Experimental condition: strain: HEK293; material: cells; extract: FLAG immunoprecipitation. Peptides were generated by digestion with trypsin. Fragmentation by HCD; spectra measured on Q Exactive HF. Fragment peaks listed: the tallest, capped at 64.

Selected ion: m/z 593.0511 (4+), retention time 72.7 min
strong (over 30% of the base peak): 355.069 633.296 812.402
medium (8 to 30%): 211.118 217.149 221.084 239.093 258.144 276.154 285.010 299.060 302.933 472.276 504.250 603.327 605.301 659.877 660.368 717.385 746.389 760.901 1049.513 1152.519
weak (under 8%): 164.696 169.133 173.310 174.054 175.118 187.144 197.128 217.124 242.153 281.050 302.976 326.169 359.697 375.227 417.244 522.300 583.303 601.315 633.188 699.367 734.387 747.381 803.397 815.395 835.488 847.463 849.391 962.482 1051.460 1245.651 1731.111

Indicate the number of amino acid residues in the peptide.
A total of 20 residues.

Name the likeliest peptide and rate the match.
1. ARFEELCSDLFRSTLEPVEK 99%

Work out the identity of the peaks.
b5 (633.296), y14^2 (812.402), y4 (472.276), y13^2 (760.901), y11^2 (659.877), b6 (746.389), y12^2 (717.385), y10^2 (603.327), b4 (504.250), y2-18 (258.144), y2 (276.154), a5 (605.301), b2-17 (211.118), internal EPV (326.169), internal PV (197.128), y5 (601.315), y3 (375.227), y14-18^2 (803.397), b7 (849.391), b9 (1051.460), internal PV-28 (169.133), y5-18 (583.303)

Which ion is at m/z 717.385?
m/z 717.385: y12^2, the last 12 residues (DLFRSTLEPVEK), charge 2+.

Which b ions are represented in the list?
b4, b5, b6, b7 and b9.

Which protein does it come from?
Heat shock 70 kDa protein 1A (HSPA1A, P0DMV8), residues 300 to 319; number of other genes with the same peptide: 2.

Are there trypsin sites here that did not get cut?
The peptide has 2, after R2 and R12.